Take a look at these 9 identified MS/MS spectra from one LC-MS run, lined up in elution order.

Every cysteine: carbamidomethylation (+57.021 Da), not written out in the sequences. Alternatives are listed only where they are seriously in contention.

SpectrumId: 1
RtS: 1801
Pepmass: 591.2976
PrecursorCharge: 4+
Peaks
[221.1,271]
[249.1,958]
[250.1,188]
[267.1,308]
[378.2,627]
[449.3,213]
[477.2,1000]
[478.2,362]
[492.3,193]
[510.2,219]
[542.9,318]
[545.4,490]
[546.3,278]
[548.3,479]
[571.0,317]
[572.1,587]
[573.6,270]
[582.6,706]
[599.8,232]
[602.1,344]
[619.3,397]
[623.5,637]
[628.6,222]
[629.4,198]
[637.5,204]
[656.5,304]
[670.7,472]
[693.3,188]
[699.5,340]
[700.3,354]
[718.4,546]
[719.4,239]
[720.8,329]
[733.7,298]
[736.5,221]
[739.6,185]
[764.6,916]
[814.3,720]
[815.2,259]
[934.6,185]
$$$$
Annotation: 492.3 is y(4), 545.4 is y(10)++, 602.1 is y(11)++, 670.7 is y(12)++, 720.8 is y(13)++, 764.6 is y(14)++, 510.2 is y(14)+++, 814.3 is y(15)++, 599.8 is y(17)+++, 934.6 is y(18)++, 623.5 is y(18)+++, 656.5 is y(19)+++, 699.5 is y(20)+++, 267.1 is b(2), 736.5 is b(7), 637.5 is b(12)++, 249.1 is b(2)-H2O, 378.2 is b(3)-H2O, 477.2 is b(4)-H2O, 548.3 is b(5)-H2O, 718.4 is b(7)-H2O, 628.6 is b(12)-H2O++, 478.2 is b(4)-H2O 13C, 719.4 is b(7)-H2O 13C
Proposed sequence: EHEVAAVVSTHIGAGM[+15.9949]QHTIMK
Confidence: strong, 90%
Not ruled out: EHEVAAVVSTHIGAGMQHTIM[+15.9949]K, very weak, 5%
Chemical formula: C100H164N30O32S2; Precursor error: +1.8 ppm; Cleavages seen: 11 of 21

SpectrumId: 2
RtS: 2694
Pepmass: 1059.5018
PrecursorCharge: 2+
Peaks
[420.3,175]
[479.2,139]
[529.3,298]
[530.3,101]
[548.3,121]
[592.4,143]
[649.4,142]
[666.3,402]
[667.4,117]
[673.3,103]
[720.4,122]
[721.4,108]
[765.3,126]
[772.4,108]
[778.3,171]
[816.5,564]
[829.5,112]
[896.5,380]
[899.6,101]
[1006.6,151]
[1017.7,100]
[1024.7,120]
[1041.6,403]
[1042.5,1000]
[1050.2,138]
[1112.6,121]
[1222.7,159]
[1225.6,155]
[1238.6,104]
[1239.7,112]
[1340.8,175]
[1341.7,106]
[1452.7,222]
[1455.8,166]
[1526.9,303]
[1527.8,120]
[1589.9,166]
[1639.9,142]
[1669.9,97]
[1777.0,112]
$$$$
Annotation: 529.3 is y(5), 666.3 is y(6), 765.3 is y(7), 896.5 is y(8), 1112.6 is y(10), 1225.6 is y(11), 1340.8 is y(12), 1455.8 is y(13), 1526.9 is y(14), 1639.9 is y(15), 479.2 is b(5), 592.4 is b(6), 778.3 is b(8), 1006.6 is b(10), 1222.7 is b(12), 1452.7 is b(14), 1589.9 is b(15), 649.4 is y(6)-NH3, 530.3 is y(5) 13C, 667.4 is y(6) 13C, 1341.7 is y(12) 13C, 1527.8 is y(14) 13C
Proposed sequence: AAQHALADDITDMVHGPEAR
Confidence: strong, 90%
Chemical formula: C88H140N28O31S; Precursor error: -3.3 ppm; Cleavages seen: 10 of 19; Source protein: Tyrosine--tRNA ligase (tyrS, U1F7P7); Organism: Cutibacterium granulosum

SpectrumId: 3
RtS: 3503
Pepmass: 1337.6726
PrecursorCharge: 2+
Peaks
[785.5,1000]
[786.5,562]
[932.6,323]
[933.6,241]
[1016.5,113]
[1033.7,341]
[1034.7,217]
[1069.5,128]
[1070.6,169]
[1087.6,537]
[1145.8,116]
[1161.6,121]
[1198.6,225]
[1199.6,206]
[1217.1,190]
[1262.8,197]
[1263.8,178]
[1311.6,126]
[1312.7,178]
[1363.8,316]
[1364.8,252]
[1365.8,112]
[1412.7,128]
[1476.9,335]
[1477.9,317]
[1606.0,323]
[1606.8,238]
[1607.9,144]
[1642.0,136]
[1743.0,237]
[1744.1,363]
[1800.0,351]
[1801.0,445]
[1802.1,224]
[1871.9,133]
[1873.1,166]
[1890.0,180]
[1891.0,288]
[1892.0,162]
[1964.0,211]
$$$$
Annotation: 785.5 is y(8), 1033.7 is y(10), 1161.6 is y(11), 1262.8 is y(12), 1363.8 is y(13), 1476.9 is y(14), 1606.0 is y(15), 1800.0 is y(17), 1069.5 is b(10), 1198.6 is b(11), 1311.6 is b(12), 1412.7 is b(13), 1890.0 is b(17), 1016.5 is y(10)-NH3, 1871.9 is b(17)-H2O, 932.6 is y(9) or b(9), 1743.0 is y(16) or b(16), 786.5 is y(8) 13C, 1034.7 is y(10) 13C, 1199.6 is b(11) 13C, 1263.8 is y(12) 13C, 1364.8 is y(13) 13C, 1477.9 is y(14) 13C, 1606.8 is y(15) 13C, 1801.0 is y(17) 13C, 1873.1 is b(17)-H2O 13C
Proposed sequence: LEAGMPLYGHELTTQTFPSQAGLGR
Confidence: strong, 90%
Chemical formula: C118H184N32O37S; Precursor error: +3.2 ppm; Cleavages seen: 8 of 24; Source protein: Aminomethyltransferase (gcvT, U1FAV6); Organism: Cutibacterium granulosum

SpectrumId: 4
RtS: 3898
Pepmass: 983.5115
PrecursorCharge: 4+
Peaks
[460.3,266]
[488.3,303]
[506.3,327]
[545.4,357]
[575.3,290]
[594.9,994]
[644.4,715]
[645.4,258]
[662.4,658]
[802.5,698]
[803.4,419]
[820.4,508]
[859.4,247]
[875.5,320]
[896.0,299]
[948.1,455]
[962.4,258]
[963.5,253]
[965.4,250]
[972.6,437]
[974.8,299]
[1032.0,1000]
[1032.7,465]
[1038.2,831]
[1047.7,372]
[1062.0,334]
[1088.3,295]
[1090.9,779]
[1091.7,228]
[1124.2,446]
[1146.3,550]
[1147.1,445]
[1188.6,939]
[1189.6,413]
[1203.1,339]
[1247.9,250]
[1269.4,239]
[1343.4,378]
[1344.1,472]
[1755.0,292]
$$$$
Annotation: 460.3 is y(4), 575.3 is y(5), 963.5 is y(9), 1188.6 is y(11), 594.9 is y(11)++, 948.1 is y(18)++, 1032.0 is y(20)++, 1146.3 is y(22)++, 1203.1 is y(23)++, 1343.4 is y(26)++, 896.0 is y(26)+++, 962.4 is y(28)+++, 1038.2 is y(31)+++, 1062.0 is y(32)+++, 1090.9 is y(33)+++, 506.3 is b(5), 662.4 is b(7), 820.4 is b(9), 488.3 is b(5)-H2O, 644.4 is b(7)-H2O, 859.4 is b(10)-H2O, 972.6 is b(11)-H2O, 974.8 is b(21)-H2O++, 802.5 is b(9)-H2O or y(23)+++, 1047.7 is b(12) or b(33)+++, 645.4 is b(7)-H2O 13C, 1189.6 is y(11) 13C
Proposed sequence: TFSGLGVSAGIGQAPALLVEPAPGLPARDPKGDTDDDVAR
Confidence: strong, 90%
Chemical formula: C171H276N48O58; Precursor error: +1.2 ppm; Cleavages seen: 14 of 39

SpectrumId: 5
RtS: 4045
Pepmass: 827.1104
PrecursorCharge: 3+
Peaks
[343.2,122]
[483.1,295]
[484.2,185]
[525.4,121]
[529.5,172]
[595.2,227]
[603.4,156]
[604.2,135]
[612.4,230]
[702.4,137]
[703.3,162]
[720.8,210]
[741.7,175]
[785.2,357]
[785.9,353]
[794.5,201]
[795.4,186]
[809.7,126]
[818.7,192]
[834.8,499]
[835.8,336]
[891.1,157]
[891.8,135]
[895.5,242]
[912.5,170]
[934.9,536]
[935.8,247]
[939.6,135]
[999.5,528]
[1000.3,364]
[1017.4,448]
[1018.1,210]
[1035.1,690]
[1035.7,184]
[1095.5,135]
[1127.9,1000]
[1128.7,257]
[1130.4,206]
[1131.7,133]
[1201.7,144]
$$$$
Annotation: 529.5 is y(5), 895.5 is y(9), 741.7 is y(15)++, 785.2 is y(16)++, 834.8 is y(17)++, 891.1 is y(18)++, 934.9 is y(19)++, 999.5 is y(20)++, 483.1 is b(5), 612.4 is b(6), 794.5 is b(8)-H2O, 1095.5 is b(11)-H2O
Proposed sequence: LINAAESIVSDSLTGLASAHPGSIR
Confidence: strong, 90%
Chemical formula: C106H179N31O37; Precursor error: +0.6 ppm; Cleavages seen: 8 of 24; Source protein: Dihydroxyacetone kinase (L860_00830, A0A9X5LW17); Organism: Cutibacterium granulosum

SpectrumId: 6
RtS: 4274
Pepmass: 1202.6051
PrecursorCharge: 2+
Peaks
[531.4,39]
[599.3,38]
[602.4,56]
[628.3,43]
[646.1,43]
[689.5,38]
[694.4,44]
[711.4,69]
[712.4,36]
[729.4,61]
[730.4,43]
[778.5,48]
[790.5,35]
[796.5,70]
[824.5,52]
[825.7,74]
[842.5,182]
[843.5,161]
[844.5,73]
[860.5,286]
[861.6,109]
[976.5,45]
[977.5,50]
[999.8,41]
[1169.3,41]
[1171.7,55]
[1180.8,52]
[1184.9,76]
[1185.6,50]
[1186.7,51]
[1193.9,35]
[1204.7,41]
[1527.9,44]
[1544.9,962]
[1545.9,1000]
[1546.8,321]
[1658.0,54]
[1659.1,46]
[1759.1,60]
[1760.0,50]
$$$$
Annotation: 531.4 is y(5), 689.5 is y(7), 790.5 is y(8), 976.5 is y(9), 1544.9 is y(14), 1658.0 is y(15), 1759.1 is y(16), 860.5 is b(8), 1186.7 is y(11)-NH3, 1527.9 is y(14)-NH3, 628.3 is b(6)-H2O, 729.4 is b(7)-H2O, 842.5 is b(8)-H2O, 1193.9 is p-H2O++, 861.6 is b(8) 13C, 1545.9 is y(14) 13C, 1659.1 is y(15) 13C, 1760.0 is y(16) 13C
Proposed sequence: LQM[+15.9949]SGLTIPEDNIWTSALATAR
Confidence: strong, 90%
Chemical formula: C104H170N28O35S; Precursor error: -6.1 ppm; Cleavages seen: 7 of 21; Source protein: HAD family hydrolase (H641_05761, U1EXL8); Organism: Cutibacterium granulosum

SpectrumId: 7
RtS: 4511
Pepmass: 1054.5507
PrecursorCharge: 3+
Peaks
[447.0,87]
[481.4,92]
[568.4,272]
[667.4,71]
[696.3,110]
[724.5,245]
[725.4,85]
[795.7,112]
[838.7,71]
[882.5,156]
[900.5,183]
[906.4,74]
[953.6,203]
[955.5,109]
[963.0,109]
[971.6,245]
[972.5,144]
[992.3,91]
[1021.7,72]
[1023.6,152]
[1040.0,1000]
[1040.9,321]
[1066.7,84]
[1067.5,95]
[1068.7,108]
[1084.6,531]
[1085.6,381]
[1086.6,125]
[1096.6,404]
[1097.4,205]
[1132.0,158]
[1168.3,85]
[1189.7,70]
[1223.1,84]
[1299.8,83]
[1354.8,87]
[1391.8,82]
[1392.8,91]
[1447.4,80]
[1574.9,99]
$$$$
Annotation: 481.4 is y(4), 568.4 is y(5), 667.4 is y(6), 724.5 is y(7), 1023.6 is y(10), 1040.0 is y(21)++, 1096.6 is y(22)++, 1132.0 is y(23)++, 900.5 is b(10), 971.6 is b(11), 1084.6 is b(12), 1447.4 is b(31)++, 882.5 is b(10)-H2O, 953.6 is b(11)-H2O or y(19)-H2O++, 725.4 is y(7) 13C, 972.5 is b(11) 13C, 1085.6 is b(12) 13C
Proposed sequence: TAVAWGTAAAALPGSTM[+15.9949]PTPAQADAIGVSLVHL
Confidence: strong, 90%
Chemical formula: C140H225N37O44S; Precursor error: +2.4 ppm; Cleavages seen: 9 of 32

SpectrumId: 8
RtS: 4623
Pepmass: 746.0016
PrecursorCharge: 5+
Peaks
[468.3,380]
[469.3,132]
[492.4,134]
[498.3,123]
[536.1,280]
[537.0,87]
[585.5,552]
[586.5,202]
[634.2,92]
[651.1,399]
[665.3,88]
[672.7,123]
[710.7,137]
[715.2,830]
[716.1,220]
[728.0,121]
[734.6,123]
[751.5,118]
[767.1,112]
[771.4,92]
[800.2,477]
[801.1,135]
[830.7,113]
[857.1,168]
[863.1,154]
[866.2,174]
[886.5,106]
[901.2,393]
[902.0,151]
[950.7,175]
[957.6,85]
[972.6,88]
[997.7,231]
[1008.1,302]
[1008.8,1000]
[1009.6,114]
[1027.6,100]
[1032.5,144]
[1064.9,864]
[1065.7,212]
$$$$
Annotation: 468.3 is y(4), 492.4 is y(8)++, 585.5 is y(10)++, 651.1 is y(11)++, 715.2 is y(12)++, 800.2 is y(14)++, 901.2 is b(18)++, 950.7 is b(19)++, 634.2 is b(19)+++, 1008.1 is b(20)++, 1064.9 is b(21)++, 469.3 is y(4) 13C
Proposed sequence: SQVGIVIVSHSHELATAAVDLVAQMVSEETRPPVR
Confidence: strong, 90%
Chemical formula: C161H269N47O52S; Precursor error: +3.9 ppm; Cleavages seen: 9 of 34; Source protein: phosphoenolpyruvate--glycerone phosphotransferase (L860_00820, A0A9X5LV92); Organism: Cutibacterium granulosum

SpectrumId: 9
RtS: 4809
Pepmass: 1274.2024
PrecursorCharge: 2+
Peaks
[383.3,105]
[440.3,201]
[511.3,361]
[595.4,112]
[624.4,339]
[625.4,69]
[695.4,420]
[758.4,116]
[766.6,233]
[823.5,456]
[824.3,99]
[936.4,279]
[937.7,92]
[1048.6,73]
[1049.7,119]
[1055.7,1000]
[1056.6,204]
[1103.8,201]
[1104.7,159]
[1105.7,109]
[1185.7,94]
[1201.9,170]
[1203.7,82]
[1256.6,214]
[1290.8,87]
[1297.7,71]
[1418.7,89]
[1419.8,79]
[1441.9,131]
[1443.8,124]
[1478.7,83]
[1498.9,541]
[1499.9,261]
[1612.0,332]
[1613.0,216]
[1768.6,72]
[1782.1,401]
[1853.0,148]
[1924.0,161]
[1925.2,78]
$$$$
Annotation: 595.4 is y(5), 758.4 is y(6), 1055.7 is y(9), 1441.9 is y(13), 1498.9 is y(14), 1612.0 is y(15), 1782.1 is y(17), 1853.0 is y(18), 1924.0 is y(19), 383.3 is b(4), 440.3 is b(5), 511.3 is b(6), 624.4 is b(7), 695.4 is b(8), 766.6 is b(9), 823.5 is b(10), 936.4 is b(11), 1049.7 is b(12), 625.4 is b(7) 13C, 824.3 is b(10) 13C, 1056.6 is y(9) 13C, 1499.9 is y(14) 13C, 1613.0 is y(15) 13C, 1925.2 is y(19) 13C
Proposed sequence: [-17.0265]-QTAVGALAAGLLGGISEPSLYGIHLR
Confidence: very strong, 99%
Chemical formula: C115H187N31O34; Precursor error: +1.8 ppm; Cleavages seen: 13 of 25

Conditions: Taxonomy: Cutibacterium granulosum DSM 20700. Proteolysis was carried out with trypsin. Fragmentation: CID; instrument: Orbitrap Fusion Lumos. Expect fragment mass errors of up to 0.5 m/z.